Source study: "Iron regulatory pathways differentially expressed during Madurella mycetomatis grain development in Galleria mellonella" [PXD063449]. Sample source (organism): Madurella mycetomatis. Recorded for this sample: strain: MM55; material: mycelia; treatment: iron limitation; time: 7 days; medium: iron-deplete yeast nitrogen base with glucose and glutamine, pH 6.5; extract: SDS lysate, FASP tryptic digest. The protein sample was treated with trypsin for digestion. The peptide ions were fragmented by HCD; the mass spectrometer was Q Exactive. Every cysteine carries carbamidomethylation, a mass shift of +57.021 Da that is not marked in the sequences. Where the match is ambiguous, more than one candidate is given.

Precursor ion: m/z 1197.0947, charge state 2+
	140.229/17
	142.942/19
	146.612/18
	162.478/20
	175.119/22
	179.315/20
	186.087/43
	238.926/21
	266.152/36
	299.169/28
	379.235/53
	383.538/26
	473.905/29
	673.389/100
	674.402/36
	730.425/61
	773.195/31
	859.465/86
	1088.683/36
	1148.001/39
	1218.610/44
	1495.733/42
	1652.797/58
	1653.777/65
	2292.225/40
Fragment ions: 673.389: y_6 | 859.465: y_8 | 730.425: y_7 | 1652.797: y_15 | 1218.610: y_11 | 186.087: b_2 | 299.169: b_3 | 175.119: y_1
What it could be: {"GQLSEILSAFELMDEGSQALVR": "90%"}
PTMs: none
Chemical formula: C103H169N27O36S
Explained intensity: 45%
Stretches of unproven order: G1-Q2, S4-L7, S8-E11, L12-D14, S17-V21